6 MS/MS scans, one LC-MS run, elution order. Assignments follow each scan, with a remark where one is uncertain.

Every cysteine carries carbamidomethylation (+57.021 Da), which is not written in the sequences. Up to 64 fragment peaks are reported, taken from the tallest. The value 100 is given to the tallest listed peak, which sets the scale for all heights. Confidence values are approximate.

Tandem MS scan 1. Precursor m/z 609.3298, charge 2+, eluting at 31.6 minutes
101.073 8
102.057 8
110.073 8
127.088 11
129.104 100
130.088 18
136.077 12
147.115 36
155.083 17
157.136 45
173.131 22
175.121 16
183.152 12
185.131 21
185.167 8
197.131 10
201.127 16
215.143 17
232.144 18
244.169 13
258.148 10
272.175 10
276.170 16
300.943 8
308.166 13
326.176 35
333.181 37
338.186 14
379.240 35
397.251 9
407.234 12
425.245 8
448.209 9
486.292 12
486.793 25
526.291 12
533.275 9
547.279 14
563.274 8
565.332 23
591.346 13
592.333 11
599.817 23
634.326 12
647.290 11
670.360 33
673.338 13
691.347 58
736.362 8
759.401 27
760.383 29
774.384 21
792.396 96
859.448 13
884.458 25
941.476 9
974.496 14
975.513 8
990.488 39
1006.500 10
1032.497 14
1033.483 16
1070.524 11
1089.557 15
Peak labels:
* 129.104 = y1-H2O
* 990.488 = y8
* 147.115 = y1
* 760.383 = y6
* 130.088 = y1-NH3
* 1089.557 = y9
* 974.496 = b8
* 244.169 = y2
* 859.448 = y7
* 647.290 = y5
* 102.057 = imm E
Top hit: KVMVICENPK 0.90

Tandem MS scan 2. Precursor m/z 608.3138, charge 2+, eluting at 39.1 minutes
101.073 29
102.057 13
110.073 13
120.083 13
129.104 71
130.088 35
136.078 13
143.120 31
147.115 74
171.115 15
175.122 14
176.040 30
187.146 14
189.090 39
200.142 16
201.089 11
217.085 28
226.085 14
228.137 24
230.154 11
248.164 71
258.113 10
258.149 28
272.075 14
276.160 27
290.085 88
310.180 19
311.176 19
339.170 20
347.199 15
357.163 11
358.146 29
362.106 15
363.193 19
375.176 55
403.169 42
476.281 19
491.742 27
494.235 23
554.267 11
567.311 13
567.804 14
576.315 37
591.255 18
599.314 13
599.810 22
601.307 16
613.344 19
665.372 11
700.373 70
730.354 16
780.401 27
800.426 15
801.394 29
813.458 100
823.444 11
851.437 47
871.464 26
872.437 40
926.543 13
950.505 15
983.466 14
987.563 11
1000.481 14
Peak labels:
* 813.458 = y7
* 290.085 = b2
* 147.115 = y1
* 129.104 = y1-H2O
* 700.373 = y6
* 375.176 = a3
* 403.169 = b3
* 576.315 = prec-CH4SO++
* 130.088 = y1-NH3
* 176.040 = b1
* 258.149 = y2-H2O
* 276.160 = y2
* 339.170 = b3-CH4SO
* 476.281 = y4
* 613.344 = y5
* 226.085 = b2-CH4SO
* 272.075 = b2-H2O
* 926.543 = y8
* 102.057 = imm E
* 599.314 = prec-H2O++
* 110.073 = imm H
Top hit: (+27.99)-M(+15.99)NIISHTVEK 0.90

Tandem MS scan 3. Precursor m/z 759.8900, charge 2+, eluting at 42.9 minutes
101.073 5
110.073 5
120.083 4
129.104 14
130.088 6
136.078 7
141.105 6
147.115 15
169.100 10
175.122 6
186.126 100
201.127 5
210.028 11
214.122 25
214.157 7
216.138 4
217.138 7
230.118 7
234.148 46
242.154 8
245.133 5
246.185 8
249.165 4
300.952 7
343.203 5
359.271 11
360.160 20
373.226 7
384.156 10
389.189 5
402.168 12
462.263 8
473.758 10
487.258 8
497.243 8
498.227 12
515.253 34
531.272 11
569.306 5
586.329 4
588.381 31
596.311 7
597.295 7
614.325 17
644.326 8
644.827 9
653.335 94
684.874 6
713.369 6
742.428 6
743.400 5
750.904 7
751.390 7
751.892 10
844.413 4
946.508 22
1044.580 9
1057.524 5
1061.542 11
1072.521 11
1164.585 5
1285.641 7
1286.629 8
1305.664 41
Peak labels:
* 186.126 = a2
* 653.335 = y11++
* 234.148 = y2
* 1305.664 = y11
* 214.122 = b2
* 946.508 = y8
* 360.160 = internal PFN(+0.98)
* 147.115 = y1
* 129.104 = y1-H2O
* 531.272 = y9++
* 1061.542 = y9
* 473.758 = y8++
* 644.827 = y11-NH3++
* 644.326 = y11-H2O++
* 462.263 = y4
* 1285.641 = b11
* 217.138 = internal PF-CO
* 130.088 = y1-NH3
* 1057.524 = b9
* 245.133 = internal PF
* 216.138 = y2-H2O
* 120.083 = imm F
Top hit: NVPFN(+0.98)NRVDLDSK 0.99

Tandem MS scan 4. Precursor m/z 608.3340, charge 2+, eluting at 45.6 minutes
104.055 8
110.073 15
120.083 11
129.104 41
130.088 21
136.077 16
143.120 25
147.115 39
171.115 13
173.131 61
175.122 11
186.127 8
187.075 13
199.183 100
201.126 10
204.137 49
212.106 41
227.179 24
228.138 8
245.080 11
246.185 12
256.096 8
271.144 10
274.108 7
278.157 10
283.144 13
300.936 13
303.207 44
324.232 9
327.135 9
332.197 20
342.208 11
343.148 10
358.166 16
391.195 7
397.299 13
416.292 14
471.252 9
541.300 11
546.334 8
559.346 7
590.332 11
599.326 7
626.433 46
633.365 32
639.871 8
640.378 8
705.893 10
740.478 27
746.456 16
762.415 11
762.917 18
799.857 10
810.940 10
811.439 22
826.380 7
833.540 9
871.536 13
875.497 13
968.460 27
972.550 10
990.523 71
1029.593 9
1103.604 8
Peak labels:
* 204.137 = y2
* 626.433 = y6
* 303.207 = y3
* 129.104 = y1-H2O
* 147.115 = y1
* 740.478 = y7
* 130.088 = y1-NH3
* 416.292 = y4
* 187.075 = b2
* 343.148 = internal MNP
* 1029.593 = y10
* 327.135 = b4-H2O
* 324.232 = internal PLI
* 256.096 = internal N(+0.98)GT-H2O
* 186.127 = y2-H2O
* 104.055 = imm M
* 274.108 = internal N(+0.98)GT
* 599.326 = prec-H2O++
Top hit: AN(+0.98)GTMNPLIVGK 0.99

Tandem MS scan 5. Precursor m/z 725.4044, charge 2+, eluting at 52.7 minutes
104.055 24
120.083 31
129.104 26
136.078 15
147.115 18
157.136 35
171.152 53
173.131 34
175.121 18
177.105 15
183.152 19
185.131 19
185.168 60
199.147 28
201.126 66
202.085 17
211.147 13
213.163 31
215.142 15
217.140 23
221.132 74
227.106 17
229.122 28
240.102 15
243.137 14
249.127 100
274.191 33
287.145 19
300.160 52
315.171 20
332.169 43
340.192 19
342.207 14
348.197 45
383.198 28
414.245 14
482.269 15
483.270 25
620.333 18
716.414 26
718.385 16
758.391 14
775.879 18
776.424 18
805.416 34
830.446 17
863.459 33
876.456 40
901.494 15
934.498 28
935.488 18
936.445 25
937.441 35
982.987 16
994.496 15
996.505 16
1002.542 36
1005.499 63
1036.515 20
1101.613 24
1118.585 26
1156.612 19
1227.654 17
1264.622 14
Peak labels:
* 249.127 = b2
* 221.132 = a2
* 348.197 = b3
* 1002.542 = y9
* 120.083 = imm F
* 129.104 = y1-H2O
* 716.414 = y6
* 104.055 = imm M
* 1101.613 = y10
* 340.192 = internal PEI
* 147.115 = y1
* 830.446 = b8
* 901.494 = y8
* 342.207 = internal EIV
Top hit: TFVVTANPEIVMK selected as M+1 0.99

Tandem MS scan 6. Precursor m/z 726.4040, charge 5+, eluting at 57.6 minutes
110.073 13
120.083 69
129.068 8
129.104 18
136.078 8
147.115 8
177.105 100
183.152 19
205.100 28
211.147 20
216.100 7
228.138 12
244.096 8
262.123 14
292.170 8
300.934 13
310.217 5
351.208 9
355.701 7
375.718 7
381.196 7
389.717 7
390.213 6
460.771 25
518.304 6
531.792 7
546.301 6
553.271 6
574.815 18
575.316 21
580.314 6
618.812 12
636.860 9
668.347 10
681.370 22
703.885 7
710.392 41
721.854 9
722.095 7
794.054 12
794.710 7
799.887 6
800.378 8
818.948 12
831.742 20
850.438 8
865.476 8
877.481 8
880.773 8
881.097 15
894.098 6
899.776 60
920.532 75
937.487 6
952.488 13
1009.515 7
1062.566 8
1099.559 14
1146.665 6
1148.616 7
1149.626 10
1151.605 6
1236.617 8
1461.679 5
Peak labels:
* 920.532 = y8
* 120.083 = imm F
* 710.392 = y6
* 460.771 = y8++
* 681.370 = b5
* 129.104 = y1-H2O
* 110.073 = imm H
* 668.347 = b11++
* 136.078 = imm Y
* 292.170 = b2
* 147.115 = y1
* 389.717 = b6++
* 355.701 = y6++
* 518.304 = internal KEFL
* 310.217 = internal LPV
Top hit: YKEFLPVNENTPLLSLHEGNTPLVPLPHLSEK selected as M+2 0.55 / none of these 0.45

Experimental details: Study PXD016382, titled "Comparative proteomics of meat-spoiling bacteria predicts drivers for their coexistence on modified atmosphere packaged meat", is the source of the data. The sample: material: bacterial cells; medium: meat simulation medium; time: exponential growth phase. Protease used: trypsin. Note that the data were acquired on Q Exactive HF-X with HCD fragmentation.